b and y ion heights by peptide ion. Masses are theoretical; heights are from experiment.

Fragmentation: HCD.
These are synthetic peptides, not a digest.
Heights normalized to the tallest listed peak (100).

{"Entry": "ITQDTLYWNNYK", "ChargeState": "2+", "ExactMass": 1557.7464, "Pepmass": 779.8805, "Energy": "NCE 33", "mz": [147.113, 215.139, 310.176, 343.198, 424.219, 444.206, 458.225, 538.262, 559.272, 723.338, 724.341, 835.420, 887.405, 1000.489, 1101.536, 1216.563, 1344.622, 1445.670], "rel": [13, 37, 23, 3, 33, 2, 15, 71, 14, 2, 92, 1, 100, 34, 32, 45, 13, 8], "assignment": ["y(1)", "b(2)", "y(2)", "b(3)", "y(3)", "y(6)++", "b(4)", "y(4)", "b(5)", "y(11)++", "y(5)", "b(7)", "y(6)", "y(7)", "y(8)", "y(9)", "y(10)", "y(11)"]}

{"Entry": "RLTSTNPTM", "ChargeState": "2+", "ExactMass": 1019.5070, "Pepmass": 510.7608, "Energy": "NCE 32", "mz": [150.058, 251.106, 270.192, 348.159, 371.240, 436.235, 458.272, 559.320, 673.363, 871.463], "rel": [10, 6, 1, 13, 2, 1, 3, 9, 100, 6], "assignment": ["y(1)", "y(2)", "b(2)", "y(3)", "b(3)", "b(8)++", "b(4)", "b(5)", "b(6)", "b(8)"]}

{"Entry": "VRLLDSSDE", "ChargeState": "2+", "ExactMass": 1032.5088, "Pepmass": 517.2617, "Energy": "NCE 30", "mz": [148.060, 256.177, 263.087, 299.190, 342.706, 350.119, 369.261, 437.151, 443.735, 482.345, 597.372, 684.404, 771.436, 778.346, 886.463], "rel": [78, 9, 53, 5, 8, 7, 7, 3, 5, 29, 50, 28, 59, 3, 100], "assignment": ["y(1)", "b(2)", "y(2)", "b(5)++", "b(6)++", "y(3)", "b(3)", "y(4)", "b(8)++", "b(4)", "b(5)", "b(6)", "b(7)", "y(7)", "b(8)"]}

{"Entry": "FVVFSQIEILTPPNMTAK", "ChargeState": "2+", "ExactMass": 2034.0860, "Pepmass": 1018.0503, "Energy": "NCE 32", "mz": [147.113, 247.144, 346.213, 493.281, 543.305, 564.281, 661.334, 708.372, 758.387, 821.456, 859.434, 950.498, 972.518, 1063.582, 1085.602, 1214.645, 1327.729, 1455.788, 1542.820, 1689.888], "rel": [6, 24, 13, 3, 3, 2, 8, 4, 100, 5, 27, 3, 12, 2, 8, 18, 9, 3, 5, 3], "assignment": ["y(1)", "b(2)", "b(3)", "b(4)", "y(10)++", "y(5)", "y(6)", "b(6)", "y(7)", "b(7)", "y(8)", "b(8)", "y(9)", "b(9)", "y(10)", "y(11)", "y(12)", "y(13)", "y(14)", "y(15)"]}

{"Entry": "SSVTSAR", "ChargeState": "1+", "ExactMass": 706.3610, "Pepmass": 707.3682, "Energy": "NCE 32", "mz": [175.071, 175.119, 246.156, 274.140, 333.188, 375.187], "rel": [11, 100, 14, 19, 16, 35], "assignment": ["b(2)", "y(1)", "y(2)", "b(3)", "y(3)", "b(4)"]}

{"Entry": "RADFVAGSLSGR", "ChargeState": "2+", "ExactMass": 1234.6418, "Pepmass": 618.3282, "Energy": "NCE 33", "mz": [175.119, 343.172, 893.484, 1008.511, 1079.548], "rel": [20, 100, 100, 20, 40], "assignment": ["y(1)", "b(3)", "y(9)", "y(10)", "y(11)"]}

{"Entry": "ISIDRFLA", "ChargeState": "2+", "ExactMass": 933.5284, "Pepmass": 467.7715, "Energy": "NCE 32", "mz": [201.123, 203.139, 506.309, 585.336, 621.336, 732.404, 734.420, 821.452, 845.488], "rel": [19, 2, 10, 5, 25, 14, 55, 100, 2], "assignment": ["b(2)", "y(2)", "y(4)", "b(5)", "y(5)", "b(6)", "y(6)", "y(7)", "b(7)"]}

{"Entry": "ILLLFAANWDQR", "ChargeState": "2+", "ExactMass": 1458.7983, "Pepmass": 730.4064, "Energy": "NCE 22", "mz": [175.119, 227.175, 303.178, 340.259, 418.204, 453.344, 504.238, 560.780, 600.412, 604.284, 617.322, 671.449, 673.864, 718.327, 742.486, 789.364, 856.529, 860.401, 1007.469, 1042.608, 1120.553, 1157.635, 1233.637], "rel": [6, 47, 16, 71, 15, 31, 6, 7, 22, 16, 29, 24, 3, 39, 14, 58, 6, 74, 100, 5, 38, 4, 22], "assignment": ["y(1)", "b(2)", "y(2)", "b(3)", "y(3)", "b(4)", "y(8)++", "y(9)++", "b(5)", "y(4)", "y(10)++", "b(6)", "y(11)++", "y(5)", "b(7)", "y(6)", "b(8)", "y(7)", "y(8)", "b(9)", "y(9)", "b(10)", "y(10)"]}

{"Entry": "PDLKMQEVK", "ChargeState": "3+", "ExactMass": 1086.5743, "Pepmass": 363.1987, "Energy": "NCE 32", "mz": [147.113, 213.087, 227.637, 246.181, 293.157, 326.171, 375.224, 381.713, 438.255, 454.266, 471.242, 495.768, 503.282, 585.307, 634.323, 713.365, 762.418, 842.408], "rel": [100, 70, 2, 54, 3, 24, 15, 18, 7, 7, 5, 7, 14, 5, 71, 3, 29, 3], "assignment": ["y(1)", "b(2)", "b(4)++", "y(2)", "b(5)++", "b(3)", "y(3)", "y(6)++", "y(7)++", "b(4)", "b(8)++", "y(8)++", "y(4)", "b(5)", "y(5)", "b(6)", "y(6)", "b(7)"]}

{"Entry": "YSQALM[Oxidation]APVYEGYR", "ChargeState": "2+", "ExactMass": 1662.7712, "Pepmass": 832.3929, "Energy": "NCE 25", "mz": [175.119, 251.103, 338.182, 379.161, 395.204, 442.219, 450.198, 524.246, 551.255, 563.282, 607.797, 643.316, 687.310, 707.345, 710.318, 750.861, 781.355, 786.378, 883.431, 954.468, 977.476, 1101.503, 1140.539, 1214.587, 1269.582, 1285.625, 1413.683], "rel": [4, 3, 2, 16, 16, 2, 33, 9, 2, 14, 4, 2, 15, 14, 11, 4, 14, 3, 100, 69, 3, 62, 1, 34, 2, 25, 1], "assignment": ["y(1)", "b(2)", "y(2)", "b(3)", "y(3)", "y(7)++", "b(4)", "y(4)", "y(9)++", "b(5)", "y(10)++", "y(11)++", "y(5)", "y(12)++", "b(6)", "y(13)++", "b(7)", "y(6)", "y(7)", "y(8)", "b(9)", "y(9)", "b(10)", "y(10)", "b(11)", "y(11)", "y(12)"]}

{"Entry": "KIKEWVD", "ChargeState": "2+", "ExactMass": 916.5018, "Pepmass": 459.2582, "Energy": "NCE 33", "mz": [134.045, 233.113, 242.186, 343.205, 370.281, 392.739, 419.193, 499.324, 548.235, 676.330, 685.403, 784.472, 789.414], "rel": [88, 79, 53, 38, 24, 41, 15, 24, 6, 85, 100, 21, 53], "assignment": ["y(1)", "y(2)", "b(2)", "b(5)++", "b(3)", "b(6)++", "y(3)", "b(4)", "y(4)", "y(5)", "b(5)", "b(6)", "y(6)"]}